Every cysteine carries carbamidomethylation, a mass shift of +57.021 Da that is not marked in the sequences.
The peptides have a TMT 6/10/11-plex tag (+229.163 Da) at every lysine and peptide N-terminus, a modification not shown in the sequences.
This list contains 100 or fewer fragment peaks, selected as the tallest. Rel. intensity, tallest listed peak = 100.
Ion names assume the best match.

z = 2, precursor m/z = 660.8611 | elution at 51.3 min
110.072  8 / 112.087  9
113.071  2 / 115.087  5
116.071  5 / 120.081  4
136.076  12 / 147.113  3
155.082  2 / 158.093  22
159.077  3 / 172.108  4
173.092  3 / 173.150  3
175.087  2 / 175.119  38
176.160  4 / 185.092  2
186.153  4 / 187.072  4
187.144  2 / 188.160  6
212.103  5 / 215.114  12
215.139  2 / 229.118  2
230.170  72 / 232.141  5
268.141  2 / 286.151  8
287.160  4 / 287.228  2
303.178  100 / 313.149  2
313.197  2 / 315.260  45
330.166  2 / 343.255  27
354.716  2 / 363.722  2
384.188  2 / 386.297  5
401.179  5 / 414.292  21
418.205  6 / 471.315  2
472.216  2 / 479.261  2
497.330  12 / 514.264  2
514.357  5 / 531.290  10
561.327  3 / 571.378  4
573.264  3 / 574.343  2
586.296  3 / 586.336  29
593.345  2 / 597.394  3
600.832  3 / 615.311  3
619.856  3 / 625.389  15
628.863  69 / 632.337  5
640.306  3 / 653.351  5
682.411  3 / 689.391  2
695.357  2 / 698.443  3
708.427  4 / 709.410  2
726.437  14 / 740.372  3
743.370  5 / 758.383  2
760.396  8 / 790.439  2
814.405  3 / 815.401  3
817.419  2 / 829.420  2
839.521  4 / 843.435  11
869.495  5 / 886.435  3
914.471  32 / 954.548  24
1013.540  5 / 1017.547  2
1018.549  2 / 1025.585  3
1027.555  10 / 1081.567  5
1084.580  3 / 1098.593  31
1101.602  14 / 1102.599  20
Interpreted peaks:
y3: 303.178
intact tag: 230.170
precursor-CH4SO++: 628.863
a1: 315.260
y1: 175.119
y9-CH4SO: 914.471
b1: 343.255
b7-CH4SO: 954.548
y1-NH3: 158.093
b2: 414.292
b4-CH4SO: 625.389
b5-CH4SO: 726.437
y2-NH3: 215.114
b3-CH4SO: 497.330
y8-CH4SO: 843.435
y5: 531.290
immonium R-NH3: 112.087
y7: 760.396
y3-NH3: 286.151
y4: 418.205
y7-NH3: 743.370
y2: 232.141
a2: 386.297
y4-NH3: 401.179
y6: 632.337
b6-CH4SO: 839.521
y6-NH3: 615.311
b3: 561.327
b8-CH4SO: 1025.585
b4: 689.391
b7: 1018.549
b5: 790.439
TLD internal: 330.166
y5-NH3: 514.264
Top hit: IAM(ox)QTLDAGR (firm)
Elemental formula: C52[13C]4H98N15[15N]O18S; Monoisotopic mass: 1319.7070 Da; Matched intensity: 67%; Cleavages seen: 9 of 9; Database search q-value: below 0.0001; Organism: Drosophila melanogaster; Precursor neutral mass: 1319.708 Da; Residues the ladder does not order: none

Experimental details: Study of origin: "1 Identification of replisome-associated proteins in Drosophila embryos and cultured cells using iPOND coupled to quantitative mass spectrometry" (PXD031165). Species of origin: Drosophila melanogaster. Sample details: extract: iPOND streptavidin pull-down of EdU-labelled nascent chromatin; multiplexed conditions: EdU pulse and thymidine chase replicates. The sample was digested using trypsin. The method of fragmentation was HCD.